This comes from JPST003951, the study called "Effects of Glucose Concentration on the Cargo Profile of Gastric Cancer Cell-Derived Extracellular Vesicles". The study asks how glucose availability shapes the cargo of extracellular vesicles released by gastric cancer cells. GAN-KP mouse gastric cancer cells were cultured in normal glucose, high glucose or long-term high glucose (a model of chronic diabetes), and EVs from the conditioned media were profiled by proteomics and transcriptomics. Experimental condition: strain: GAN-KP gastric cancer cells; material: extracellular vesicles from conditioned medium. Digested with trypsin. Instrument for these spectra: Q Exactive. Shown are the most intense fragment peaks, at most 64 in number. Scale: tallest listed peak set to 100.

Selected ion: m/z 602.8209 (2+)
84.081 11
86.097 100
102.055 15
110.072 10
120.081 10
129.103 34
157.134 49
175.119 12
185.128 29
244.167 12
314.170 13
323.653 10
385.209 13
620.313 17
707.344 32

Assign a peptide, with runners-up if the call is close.
1) AIEAISPGQYR, probability 99%

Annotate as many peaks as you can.
86.097 is imm(L/I), 102.055 is imm(E), 157.134 is a_2, 175.119 is y_1, 185.128 is b_2, 314.170 is b_3, 385.209 is b_4, 620.313 is y_5, 707.344 is y_6

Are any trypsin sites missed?
None.